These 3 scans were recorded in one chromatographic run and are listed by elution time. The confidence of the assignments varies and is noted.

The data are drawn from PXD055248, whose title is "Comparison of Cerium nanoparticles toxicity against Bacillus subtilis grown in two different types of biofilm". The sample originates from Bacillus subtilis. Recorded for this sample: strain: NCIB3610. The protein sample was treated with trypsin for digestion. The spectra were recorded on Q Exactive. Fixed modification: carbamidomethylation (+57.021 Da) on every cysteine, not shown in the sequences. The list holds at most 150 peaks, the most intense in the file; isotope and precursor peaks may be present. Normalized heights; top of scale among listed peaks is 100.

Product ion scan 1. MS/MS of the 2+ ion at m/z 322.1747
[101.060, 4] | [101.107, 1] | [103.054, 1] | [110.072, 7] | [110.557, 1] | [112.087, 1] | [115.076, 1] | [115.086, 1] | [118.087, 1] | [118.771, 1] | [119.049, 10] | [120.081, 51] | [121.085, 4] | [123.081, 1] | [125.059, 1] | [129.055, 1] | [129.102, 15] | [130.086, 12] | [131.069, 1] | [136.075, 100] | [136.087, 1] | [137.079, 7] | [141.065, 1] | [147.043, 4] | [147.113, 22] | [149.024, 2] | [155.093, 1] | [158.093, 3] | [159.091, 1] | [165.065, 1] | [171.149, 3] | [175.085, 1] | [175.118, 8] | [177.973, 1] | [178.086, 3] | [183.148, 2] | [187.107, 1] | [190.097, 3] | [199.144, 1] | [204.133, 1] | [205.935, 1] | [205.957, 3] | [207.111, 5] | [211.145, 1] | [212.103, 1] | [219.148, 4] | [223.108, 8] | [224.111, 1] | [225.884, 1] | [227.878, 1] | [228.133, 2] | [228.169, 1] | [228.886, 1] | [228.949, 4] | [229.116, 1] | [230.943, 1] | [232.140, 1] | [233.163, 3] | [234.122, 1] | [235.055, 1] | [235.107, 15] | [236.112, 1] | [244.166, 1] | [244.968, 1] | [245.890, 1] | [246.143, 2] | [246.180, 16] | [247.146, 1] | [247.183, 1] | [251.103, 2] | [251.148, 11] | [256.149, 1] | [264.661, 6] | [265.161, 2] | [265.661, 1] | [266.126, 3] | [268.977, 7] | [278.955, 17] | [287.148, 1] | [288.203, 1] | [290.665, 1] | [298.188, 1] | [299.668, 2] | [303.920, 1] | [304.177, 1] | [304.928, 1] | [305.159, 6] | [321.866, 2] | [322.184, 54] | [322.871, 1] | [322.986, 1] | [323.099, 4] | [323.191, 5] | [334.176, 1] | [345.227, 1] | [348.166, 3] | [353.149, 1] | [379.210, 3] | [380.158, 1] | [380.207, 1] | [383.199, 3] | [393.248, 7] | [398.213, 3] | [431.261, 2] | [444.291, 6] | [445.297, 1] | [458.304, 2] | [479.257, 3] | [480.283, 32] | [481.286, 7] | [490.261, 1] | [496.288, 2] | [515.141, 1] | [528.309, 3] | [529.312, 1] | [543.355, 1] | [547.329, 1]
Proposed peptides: unidentified
Measured neutral mass: 642.335 Da

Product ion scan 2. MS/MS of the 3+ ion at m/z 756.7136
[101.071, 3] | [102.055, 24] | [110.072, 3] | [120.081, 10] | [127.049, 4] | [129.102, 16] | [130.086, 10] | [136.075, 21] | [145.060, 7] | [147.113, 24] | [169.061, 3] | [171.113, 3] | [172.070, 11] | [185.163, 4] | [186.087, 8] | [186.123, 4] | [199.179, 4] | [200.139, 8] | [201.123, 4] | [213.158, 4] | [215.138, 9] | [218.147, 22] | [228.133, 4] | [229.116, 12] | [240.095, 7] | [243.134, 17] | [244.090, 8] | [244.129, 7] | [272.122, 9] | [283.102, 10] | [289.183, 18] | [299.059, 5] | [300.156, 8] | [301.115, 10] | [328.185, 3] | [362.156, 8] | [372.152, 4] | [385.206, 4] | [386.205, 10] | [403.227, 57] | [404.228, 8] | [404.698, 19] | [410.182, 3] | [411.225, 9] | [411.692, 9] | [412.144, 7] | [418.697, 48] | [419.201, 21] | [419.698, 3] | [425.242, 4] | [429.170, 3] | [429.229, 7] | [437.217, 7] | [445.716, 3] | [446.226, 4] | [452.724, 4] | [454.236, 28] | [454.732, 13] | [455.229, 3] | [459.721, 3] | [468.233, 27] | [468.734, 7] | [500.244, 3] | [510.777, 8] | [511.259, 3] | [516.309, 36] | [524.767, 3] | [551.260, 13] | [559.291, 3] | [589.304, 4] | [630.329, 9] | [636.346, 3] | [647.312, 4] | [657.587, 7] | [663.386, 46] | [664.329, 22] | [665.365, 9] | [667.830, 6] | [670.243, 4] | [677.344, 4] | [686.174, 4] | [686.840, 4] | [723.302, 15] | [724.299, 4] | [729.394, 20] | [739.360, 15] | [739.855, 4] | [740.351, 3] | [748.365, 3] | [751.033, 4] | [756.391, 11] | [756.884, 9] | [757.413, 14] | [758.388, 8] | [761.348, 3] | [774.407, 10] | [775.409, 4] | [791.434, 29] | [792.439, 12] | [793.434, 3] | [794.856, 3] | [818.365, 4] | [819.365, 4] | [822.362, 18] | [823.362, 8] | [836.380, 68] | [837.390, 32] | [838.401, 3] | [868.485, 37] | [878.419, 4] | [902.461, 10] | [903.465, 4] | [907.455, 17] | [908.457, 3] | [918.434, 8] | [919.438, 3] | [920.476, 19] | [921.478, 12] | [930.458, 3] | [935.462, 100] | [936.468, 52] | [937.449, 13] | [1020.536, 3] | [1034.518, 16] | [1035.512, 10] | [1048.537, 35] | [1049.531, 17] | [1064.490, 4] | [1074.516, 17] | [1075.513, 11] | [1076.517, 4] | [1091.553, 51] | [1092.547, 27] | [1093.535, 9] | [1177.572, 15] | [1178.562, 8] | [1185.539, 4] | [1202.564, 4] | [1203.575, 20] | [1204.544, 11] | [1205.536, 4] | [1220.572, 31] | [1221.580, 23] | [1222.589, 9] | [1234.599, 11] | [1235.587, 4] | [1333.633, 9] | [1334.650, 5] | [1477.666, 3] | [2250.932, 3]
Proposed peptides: not identified
Measured neutral mass: 2267.119 Da

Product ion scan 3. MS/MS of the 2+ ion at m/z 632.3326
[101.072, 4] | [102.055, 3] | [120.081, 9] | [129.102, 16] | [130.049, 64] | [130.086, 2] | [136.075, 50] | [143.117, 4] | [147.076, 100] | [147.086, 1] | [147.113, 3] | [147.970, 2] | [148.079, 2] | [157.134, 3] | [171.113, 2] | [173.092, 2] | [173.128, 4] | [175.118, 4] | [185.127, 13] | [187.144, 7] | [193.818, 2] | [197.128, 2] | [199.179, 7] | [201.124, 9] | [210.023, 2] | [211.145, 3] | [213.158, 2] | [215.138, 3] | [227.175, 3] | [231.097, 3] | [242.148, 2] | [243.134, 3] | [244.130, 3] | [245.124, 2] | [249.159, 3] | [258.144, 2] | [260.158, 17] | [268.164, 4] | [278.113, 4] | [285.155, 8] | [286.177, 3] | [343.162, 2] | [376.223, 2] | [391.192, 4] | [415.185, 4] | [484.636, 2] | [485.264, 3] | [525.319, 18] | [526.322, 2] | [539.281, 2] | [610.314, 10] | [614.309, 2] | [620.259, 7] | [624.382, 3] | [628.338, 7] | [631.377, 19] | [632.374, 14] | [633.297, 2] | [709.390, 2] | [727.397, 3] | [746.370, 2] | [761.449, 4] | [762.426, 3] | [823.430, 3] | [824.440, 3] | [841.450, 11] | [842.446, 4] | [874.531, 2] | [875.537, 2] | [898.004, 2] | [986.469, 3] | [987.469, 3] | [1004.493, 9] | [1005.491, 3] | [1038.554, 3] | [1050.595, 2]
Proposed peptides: unknown
Measured neutral mass: 1262.651 Da